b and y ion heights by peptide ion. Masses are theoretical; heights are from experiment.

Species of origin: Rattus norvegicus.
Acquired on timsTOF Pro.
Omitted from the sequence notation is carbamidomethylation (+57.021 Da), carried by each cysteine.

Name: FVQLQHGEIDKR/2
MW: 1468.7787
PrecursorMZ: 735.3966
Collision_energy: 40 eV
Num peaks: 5
303.21 91 y(2)
488.29 12 b(4)
854.45 72 y(7)
982.51 81 y(8)
1095.59 100 y(9)

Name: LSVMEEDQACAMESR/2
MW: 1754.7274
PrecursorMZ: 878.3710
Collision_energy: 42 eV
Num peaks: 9
300.19 100 b(3)
391.19 79 y(3)
522.23 39 y(4)
689.32 100 b(6)
753.30 77 y(6)
952.40 16 y(8)
1003.44 18 b(9)
1067.42 18 y(9)
1196.47 77 y(10)

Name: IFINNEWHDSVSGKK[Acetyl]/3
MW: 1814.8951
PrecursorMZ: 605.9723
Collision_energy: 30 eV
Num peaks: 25
261.16 15 b(2)
317.22 18 y(2)
374.24 8 y(3)
374.24 6 b(3)
450.23 13 y(8)++
461.27 5 y(4)
488.29 10 b(4)
543.27 8 y(9)++
560.34 6 y(5)
602.33 7 b(5)
607.79 15 y(10)++
628.79 11 b(10)++
647.37 8 y(6)
664.82 13 y(11)++
721.84 22 y(12)++
721.84 30 b(12)++
731.37 9 b(6)
762.40 10 y(7)
778.38 100 y(13)++
851.91 46 y(14)++
899.46 11 y(8)
1085.54 8 y(9)
1214.58 7 y(10)
1256.57 3 b(10)
1328.62 4 y(11)

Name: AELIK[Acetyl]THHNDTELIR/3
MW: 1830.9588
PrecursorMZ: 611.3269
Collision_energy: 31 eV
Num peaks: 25
201.09 25 b(2)
314.17 39 b(3)
401.29 21 y(3)
427.26 36 b(4)
486.77 23 b(8)++
499.26 11 y(8)++
530.33 26 y(4)
543.79 20 b(9)++
567.79 40 y(9)++
597.36 4 b(5)
618.31 79 y(10)++
631.38 49 y(5)
698.41 30 b(6)
703.36 100 y(11)++
716.35 26 b(12)++
746.40 35 y(6)
759.90 58 y(12)++
816.45 68 y(13)++
835.47 11 b(7)
860.45 20 y(7)
880.97 15 y(14)++
972.53 7 b(8)
997.51 27 y(8)
1134.57 9 y(9)
1235.61 7 y(10)

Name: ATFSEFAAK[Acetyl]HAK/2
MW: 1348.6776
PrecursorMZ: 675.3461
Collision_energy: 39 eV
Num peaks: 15
218.15 45 y(2)
355.21 80 y(3)
407.19 34 b(4)
525.31 51 y(4)
536.24 38 b(5)
596.35 46 y(5)
667.39 99 y(6)
683.30 29 b(6)
754.34 45 b(7)
814.46 100 y(7)
943.50 34 y(8)
1030.53 32 y(9)
1132.54 13 b(10)
1177.60 28 y(10)
1203.58 21 b(11)

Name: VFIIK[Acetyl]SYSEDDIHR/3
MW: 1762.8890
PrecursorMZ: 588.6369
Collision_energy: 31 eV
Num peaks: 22
247.14 22 b(2)
270.65 21 y(4)++
312.18 21 y(2)
360.23 21 b(3)
392.68 13 y(6)++
425.26 23 y(3)
436.20 35 y(7)++
473.31 21 b(4)
540.29 46 y(4)
561.25 24 y(9)++
643.42 24 b(5)
646.30 36 y(10)++
655.32 22 y(5)
702.84 100 y(11)++
759.38 25 y(12)++
784.36 38 y(6)
832.92 17 y(13)++
871.39 41 y(7)
1034.45 32 y(8)
1121.49 30 y(9)
1291.59 18 y(10)
1404.68 14 y(11)

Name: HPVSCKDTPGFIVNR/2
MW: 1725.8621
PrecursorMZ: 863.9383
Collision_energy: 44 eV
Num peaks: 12
235.12 72 b(2)
289.16 30 y(2)
334.19 70 b(3)
581.25 100 b(5)
709.35 13 b(6)
802.46 52 y(7)
824.37 48 b(7)
903.50 67 y(8)
925.42 43 b(8)
1018.53 57 y(9)
1393.69 52 y(12)
1492.76 10 y(13)

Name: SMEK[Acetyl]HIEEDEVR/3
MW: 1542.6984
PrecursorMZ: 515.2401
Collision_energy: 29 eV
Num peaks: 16
274.19 29 y(2)
403.23 18 y(3)
513.73 36 b(8)++
513.75 30 y(8)++
518.23 15 b(4)
518.26 13 y(4)
598.80 38 y(9)++
647.30 54 y(5)
655.29 16 b(5)
663.32 100 y(10)++
728.84 45 y(11)++
776.34 42 y(6)
889.43 26 y(7)
1026.46 7 b(8)
1026.49 11 y(8)
1196.59 19 y(9)